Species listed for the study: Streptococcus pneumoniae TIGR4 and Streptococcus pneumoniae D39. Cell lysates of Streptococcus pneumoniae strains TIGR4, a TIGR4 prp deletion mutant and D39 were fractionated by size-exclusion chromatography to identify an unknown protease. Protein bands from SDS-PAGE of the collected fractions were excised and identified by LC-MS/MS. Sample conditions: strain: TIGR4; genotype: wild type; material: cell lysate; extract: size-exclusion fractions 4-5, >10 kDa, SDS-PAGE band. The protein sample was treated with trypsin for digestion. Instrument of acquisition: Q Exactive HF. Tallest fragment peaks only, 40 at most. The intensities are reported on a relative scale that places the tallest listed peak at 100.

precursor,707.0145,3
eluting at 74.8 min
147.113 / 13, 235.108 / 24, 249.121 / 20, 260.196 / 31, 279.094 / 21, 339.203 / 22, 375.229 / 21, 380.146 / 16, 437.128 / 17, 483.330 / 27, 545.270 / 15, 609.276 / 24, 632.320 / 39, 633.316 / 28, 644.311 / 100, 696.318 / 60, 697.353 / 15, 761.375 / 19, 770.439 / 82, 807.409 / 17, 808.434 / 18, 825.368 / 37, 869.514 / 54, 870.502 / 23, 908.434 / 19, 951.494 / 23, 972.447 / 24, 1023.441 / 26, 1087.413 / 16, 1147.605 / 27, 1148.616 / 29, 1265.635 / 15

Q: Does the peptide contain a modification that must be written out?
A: Yes, list oxidation on M16.

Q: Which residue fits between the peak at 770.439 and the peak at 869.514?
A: Observed difference: 99.075. Matching residue: valine (V). Residue mass: 99.068.

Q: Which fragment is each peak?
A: 147.11 y1 +K; 260.20 y2 +I; 375.23 y3 +D; 696.32 y6 +SSM(+15.99); 825.37 y7 +E; 972.45 y8 +F; 483.33 b5; 770.44 b8 +ATD; 869.51 b9 +V; 1147.61 b11 +YD; 761.38 y7-CH4SO; 908.43 y8-CH4SO; 1148.62 b11 M+1

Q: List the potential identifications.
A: KAGILATDVYDFESSM(+15.99)DIK
Est. probability: 0.99

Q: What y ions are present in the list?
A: y1, y2, y3, y6, y7 and y8.